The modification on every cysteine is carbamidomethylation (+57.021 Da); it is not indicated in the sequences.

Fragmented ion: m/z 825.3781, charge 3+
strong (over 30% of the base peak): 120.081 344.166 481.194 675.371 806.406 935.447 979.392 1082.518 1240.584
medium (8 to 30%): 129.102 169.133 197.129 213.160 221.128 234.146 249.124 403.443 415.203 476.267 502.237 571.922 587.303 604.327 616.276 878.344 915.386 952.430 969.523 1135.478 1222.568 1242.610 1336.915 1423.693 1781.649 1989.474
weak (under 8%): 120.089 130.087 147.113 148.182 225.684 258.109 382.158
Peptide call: GVPVM(+15.99)ASNM(+15.99)DTVGTFEMAQELSK (near certain, 99%)
Formula: C103H168N26O38S3
Calculated mass: 2473.1175 Da
Error: -2.0 ppm
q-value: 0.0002
Protein match: GMP reductase (LOC113494314, A0A7E5VJD3)
Neutral mass: 2473.112 Da
Order not fixed by the main ion series: G1-A6, S7-T11, G13-T14, E20-L21
Interpreted peaks:
120.081	imm. F
129.102	a2
130.087	y1-NH3
147.113	y1
169.133	internal-VP-CO
197.129	internal-VP
221.128	internal-TF-CO
234.146	y2
249.124	internal-TF
258.109	internal-QE
344.166	internal-PVM(+15.99)
415.203	internal-PVM(+15.99)A
476.267	y4
502.237	internal-PVM(+15.99)AS
587.303	y5-NH3
604.327	y5
616.276	internal-PVM(+15.99)ASN
675.371	y6
806.406	y7
935.447	y8
952.430	y17++
1082.518	y9
1135.478	b11
1222.568	y11-H2O
1240.584	y11
1423.693	y13-NH3

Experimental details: Species in the dataset: Spodoptera frugiperda and Trichoplusia ni. Experimental condition: strain: High Five; material: cells; extract: tryptic peptides, high pH reversed-phase prefractionated; method: MaxQuant Andromeda peak list, HCD FTMS. The proteins were cleaved with trypsin. The software merged each recognised isotope cluster into one peak at charge 1.